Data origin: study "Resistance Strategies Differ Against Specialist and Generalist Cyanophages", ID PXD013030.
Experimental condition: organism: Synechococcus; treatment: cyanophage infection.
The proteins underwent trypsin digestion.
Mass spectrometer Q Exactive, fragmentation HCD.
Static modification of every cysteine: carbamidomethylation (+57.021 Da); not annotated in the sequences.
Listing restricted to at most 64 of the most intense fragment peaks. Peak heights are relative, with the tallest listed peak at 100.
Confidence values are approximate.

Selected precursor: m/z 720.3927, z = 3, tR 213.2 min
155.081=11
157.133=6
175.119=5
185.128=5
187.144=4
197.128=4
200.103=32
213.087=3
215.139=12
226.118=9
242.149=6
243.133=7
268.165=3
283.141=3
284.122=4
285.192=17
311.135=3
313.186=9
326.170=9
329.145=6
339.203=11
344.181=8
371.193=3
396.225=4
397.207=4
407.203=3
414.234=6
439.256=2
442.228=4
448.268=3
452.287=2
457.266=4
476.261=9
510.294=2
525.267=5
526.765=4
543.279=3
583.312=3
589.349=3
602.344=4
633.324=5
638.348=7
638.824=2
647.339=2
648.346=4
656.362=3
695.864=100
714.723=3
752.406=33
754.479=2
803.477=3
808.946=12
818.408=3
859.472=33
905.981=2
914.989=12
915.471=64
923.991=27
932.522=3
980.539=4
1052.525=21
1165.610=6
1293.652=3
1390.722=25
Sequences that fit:
- AGALETLLPQLHPSELWQR	firm, 99%
PTMs: none | Formula: C98H155N27O28 | Share of listed intensity explained: 88% | Backbone bonds with an ion: 13 of 18 | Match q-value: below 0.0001 | Precursor neutral mass: 2158.156 Da | Order not fixed by the main ion series: A1-A3, S14-E15, L16-Q18
What each peak is: AL-28 internal 157.133, y1 175.119, AL internal 185.128, TL-28 internal 187.144, TL-18 internal 197.128, b3 200.103, TL internal 215.139, PQ internal 226.118, QL internal 242.149, LE internal 243.133, a4 285.192, b4 313.186, LET-18 internal 326.170, LPQ internal 339.203, LET internal 344.181, GALE internal 371.193, a5 414.234, b5 442.228, LLPQ internal 452.287, LETL internal 457.266, PQLH internal 476.261, b6-18 525.267, y8(2+) 526.765, b6 543.279, y9(2+) 583.312, y4 602.344, b7-18 638.348, y10-17(2+) 638.824, y10(2+) 647.339, b7 656.362, y11(2+) 695.864, prec-17(3+) 714.723, y12(2+) 752.406, y13(2+) 808.946, y6 818.408, y14(2+) 859.472, y15-18(2+) 914.989, y7 915.471, y15(2+) 923.991, y16(2+) 980.539, y8 1052.525, y9 1165.610, y10 1293.652, y11 1390.722